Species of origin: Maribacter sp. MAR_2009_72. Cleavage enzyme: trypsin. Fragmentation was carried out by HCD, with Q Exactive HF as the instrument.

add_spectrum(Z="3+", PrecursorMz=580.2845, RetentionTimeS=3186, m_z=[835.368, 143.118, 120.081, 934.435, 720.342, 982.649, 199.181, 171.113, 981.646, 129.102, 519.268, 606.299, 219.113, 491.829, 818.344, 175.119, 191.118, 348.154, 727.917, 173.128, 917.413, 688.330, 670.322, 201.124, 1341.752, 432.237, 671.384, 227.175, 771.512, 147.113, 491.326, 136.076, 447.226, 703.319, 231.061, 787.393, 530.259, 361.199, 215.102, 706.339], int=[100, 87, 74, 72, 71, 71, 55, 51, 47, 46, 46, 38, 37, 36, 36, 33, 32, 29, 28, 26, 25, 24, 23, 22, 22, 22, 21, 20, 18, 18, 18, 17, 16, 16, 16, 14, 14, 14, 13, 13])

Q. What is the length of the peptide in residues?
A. Residue count: 16.

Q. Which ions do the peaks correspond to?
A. y1 = 175.119; y2 = 361.199; y3 = 432.237; y4 = 519.268; y5 = 606.299; y6 = 720.342; y7 = 835.368; y8 = 934.435; b2 = 219.113; b3 = 348.154; b4 = 447.226; b7 = 706.339; y6-NH3 = 703.319; y7-NH3 = 818.344; y8-NH3 = 917.413; b7-H2O = 688.330; b8-H2O = 787.393; a2 = 191.118; TV-CO internal = 173.128; TV internal = 201.124; VD internal = 215.102; F immonium = 120.081

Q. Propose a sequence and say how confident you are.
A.
- FAEVGTTVVDNSSAWR (firm)

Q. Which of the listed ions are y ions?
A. y1, y2, y3, y4, y5, y6, y7 and y8.